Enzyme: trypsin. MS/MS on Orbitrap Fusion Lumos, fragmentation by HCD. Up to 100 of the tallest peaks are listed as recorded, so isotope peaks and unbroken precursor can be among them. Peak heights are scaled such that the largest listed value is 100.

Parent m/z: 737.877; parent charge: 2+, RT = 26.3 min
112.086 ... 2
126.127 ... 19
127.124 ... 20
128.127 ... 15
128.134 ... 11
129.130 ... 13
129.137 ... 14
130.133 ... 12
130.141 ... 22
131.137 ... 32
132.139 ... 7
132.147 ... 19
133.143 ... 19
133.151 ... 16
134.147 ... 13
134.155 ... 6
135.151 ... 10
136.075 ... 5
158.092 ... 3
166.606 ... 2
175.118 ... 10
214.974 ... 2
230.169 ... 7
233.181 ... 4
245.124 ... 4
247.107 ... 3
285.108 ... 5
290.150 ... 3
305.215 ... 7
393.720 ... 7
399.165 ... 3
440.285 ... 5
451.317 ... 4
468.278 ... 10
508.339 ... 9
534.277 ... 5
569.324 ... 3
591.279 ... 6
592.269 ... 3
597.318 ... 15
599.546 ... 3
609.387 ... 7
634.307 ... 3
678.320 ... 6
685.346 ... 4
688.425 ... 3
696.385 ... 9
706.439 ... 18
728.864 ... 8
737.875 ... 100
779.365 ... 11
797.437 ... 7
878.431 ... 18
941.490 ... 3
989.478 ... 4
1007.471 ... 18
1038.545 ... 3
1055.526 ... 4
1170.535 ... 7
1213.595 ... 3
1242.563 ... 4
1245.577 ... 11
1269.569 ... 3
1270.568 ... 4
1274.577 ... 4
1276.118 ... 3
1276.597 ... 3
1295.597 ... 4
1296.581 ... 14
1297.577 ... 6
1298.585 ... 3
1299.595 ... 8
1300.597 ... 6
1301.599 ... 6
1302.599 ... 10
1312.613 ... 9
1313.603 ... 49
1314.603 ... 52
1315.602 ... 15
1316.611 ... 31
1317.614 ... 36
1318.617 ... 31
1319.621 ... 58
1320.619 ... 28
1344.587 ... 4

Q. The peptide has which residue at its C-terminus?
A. R = arginine.

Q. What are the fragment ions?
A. 175.12 [y1 +R] | 591.28 [y7] | 678.32 [y8 +S] | 779.37 [y9 +T] | 878.43 [y10 +V] | 1007.47 [y11 +E] | 468.28 [b1 +[TMTpro]-Y] | 597.32 [b2 +E] | 696.39 [b3 +V] | 797.44 [b4 +T] | 941.49 [b6 +SG] | 1055.53 [b8 +GG] | 1213.60 [b10 +GT] | 158.09 [y1-NH3] | 245.12 [y2-NH3] | 989.48 [y11-H2O] | 440.29 [a1] | 569.32 [a2] | 728.86 [precursor-H2O++] | 737.88 [precursor++] | 112.09 [imm(R-NH3)] | 136.08 [imm(Y)] | 305.22 [cleaved tag] | 126.13 [reporter] | 127.12 [reporter] | 128.13 [reporter] | 128.13 [reporter] | 129.13 [reporter] | 129.14 [reporter] | 130.13 [reporter] | 130.14 [reporter] | 131.14 [reporter] | 132.14 [reporter] | 132.15 [reporter] | 133.14 [reporter] | 133.15 [reporter] | 134.15 [reporter] | 134.16 [reporter] | 135.15 [reporter]

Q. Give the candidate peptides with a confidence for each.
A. [TMTpro]-YEVTSGGGGTSR
ID confidence: very strong, 99%

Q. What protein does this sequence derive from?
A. Desmoplakin (DSP, P15924), residues 28 to 39.

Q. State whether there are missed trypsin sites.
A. There are none.

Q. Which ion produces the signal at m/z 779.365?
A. The ion y9 gives the peak at m/z 779.365; it corresponds to the last 9 residues (TSGGGGTSR), charge 1+.